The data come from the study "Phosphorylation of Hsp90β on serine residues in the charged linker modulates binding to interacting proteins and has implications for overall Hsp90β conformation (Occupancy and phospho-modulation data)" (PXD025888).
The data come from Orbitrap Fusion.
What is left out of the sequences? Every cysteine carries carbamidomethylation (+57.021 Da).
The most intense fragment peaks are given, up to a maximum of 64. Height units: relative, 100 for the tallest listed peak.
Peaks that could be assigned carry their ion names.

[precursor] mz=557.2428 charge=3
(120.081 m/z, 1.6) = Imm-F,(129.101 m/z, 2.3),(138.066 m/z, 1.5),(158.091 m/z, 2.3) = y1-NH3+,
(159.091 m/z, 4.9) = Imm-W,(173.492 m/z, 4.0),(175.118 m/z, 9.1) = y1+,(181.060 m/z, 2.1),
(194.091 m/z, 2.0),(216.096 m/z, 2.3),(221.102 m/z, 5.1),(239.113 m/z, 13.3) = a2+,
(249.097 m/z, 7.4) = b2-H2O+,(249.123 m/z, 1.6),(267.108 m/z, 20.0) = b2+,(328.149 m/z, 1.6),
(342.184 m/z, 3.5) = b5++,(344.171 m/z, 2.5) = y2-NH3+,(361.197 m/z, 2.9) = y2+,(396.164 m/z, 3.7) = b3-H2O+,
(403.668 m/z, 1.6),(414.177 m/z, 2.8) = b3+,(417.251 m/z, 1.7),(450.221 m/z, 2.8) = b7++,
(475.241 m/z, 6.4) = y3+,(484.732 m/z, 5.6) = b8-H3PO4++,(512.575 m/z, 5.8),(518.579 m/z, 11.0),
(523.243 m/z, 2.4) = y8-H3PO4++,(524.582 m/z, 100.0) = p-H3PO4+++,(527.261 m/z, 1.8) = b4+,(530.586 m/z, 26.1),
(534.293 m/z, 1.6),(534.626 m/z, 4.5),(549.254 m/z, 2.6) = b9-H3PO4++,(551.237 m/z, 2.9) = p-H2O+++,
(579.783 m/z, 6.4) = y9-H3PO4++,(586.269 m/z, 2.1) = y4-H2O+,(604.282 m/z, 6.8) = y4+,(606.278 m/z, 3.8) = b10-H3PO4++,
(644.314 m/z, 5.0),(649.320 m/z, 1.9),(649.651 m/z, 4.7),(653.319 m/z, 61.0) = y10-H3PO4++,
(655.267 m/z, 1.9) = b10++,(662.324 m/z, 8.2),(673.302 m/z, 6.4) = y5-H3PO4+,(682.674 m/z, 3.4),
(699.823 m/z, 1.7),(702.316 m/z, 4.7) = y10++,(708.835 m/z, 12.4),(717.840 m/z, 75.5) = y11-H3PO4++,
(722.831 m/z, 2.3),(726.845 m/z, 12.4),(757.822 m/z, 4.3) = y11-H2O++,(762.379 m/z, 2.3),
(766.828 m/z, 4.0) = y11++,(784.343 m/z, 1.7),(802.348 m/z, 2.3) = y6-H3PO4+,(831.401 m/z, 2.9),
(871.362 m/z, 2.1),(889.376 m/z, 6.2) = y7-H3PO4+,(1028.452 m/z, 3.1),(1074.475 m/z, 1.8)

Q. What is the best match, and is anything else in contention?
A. HEFIRSES[Phospho]ENWR
ID confidence: 0.95
Also possible: -

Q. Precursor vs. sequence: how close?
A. The error is +1.2 ppm relative to the theoretical m/z of 557.2421.

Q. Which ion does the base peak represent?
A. The peak at m/z 524.582 belongs to p-H3PO4+++, i.e. the whole peptide after loss of phosphoric acid.

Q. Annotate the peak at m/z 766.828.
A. For m/z 766.828, the assignment is y11++: the last 11 residues (EFIRSESENWR), charge 2+.